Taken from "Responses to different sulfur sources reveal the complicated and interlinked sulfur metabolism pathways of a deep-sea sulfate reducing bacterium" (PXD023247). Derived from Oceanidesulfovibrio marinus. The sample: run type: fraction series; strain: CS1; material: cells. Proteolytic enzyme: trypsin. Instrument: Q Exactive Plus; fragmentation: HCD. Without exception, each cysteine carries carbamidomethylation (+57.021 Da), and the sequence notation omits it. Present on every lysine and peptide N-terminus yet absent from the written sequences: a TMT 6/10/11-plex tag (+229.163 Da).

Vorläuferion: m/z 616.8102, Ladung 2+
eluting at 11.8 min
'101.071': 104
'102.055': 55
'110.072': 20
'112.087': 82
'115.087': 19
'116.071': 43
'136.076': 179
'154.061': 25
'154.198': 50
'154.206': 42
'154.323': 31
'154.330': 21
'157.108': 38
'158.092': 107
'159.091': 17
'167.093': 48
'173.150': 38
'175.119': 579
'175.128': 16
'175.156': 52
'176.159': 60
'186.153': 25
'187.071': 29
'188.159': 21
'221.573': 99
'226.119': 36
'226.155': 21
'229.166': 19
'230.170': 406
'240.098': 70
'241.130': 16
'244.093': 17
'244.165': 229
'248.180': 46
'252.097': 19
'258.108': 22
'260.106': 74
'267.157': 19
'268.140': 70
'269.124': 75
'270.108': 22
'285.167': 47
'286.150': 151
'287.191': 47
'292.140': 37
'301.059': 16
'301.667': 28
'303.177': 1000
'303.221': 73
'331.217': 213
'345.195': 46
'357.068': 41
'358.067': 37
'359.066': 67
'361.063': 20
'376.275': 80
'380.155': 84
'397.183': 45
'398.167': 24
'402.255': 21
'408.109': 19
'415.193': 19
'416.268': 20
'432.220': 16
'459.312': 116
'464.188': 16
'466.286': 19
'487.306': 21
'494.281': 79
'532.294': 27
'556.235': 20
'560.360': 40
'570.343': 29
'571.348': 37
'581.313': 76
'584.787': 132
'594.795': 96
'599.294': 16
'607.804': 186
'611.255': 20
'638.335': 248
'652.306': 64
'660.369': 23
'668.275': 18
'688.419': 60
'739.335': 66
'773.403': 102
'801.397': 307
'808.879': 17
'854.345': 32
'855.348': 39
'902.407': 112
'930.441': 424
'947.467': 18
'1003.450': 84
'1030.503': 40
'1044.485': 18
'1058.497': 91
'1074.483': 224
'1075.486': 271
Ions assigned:
101.07 → immonium Q
102.06 → immonium E
112.09 → immonium R-NH3
136.08 → immonium Y
157.11 → y(1)-H2O
158.09 → y(1)-NH3
175.12 → y(1)
230.17 → whole tag
240.10 → internal EQ-H2O
258.11 → internal EQ
285.17 → y(2)-H2O
286.15 → y(2)-NH3
303.18 → y(2)
303.22 → a(1)
331.22 → b(1)
415.19 → y(3)-NH3
432.22 → y(3)
466.29 → a(2)
494.28 → b(2)
581.31 → b(3)
607.80 → prec-H2O++
638.34 → b(4)
652.31 → y(5)
739.34 → y(6)
773.40 → a(5)
801.40 → b(5)
902.41 → y(7)
930.44 → b(6)
1030.50 → a(7)
1058.50 → b(7)
Proposed sequence: TYSGYEQR
Assignment confidence: confident, 99%
Modifications: only the fixed ones; Molecular formula: C51[13C]4H82N13[15N]O18; Theoretical neutral mass: 1231.6036 Da; Share of listed intensity explained: 60%; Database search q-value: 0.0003; Species: Oceanidesulfovibrio marinus; Neutral mass: 1231.606 Da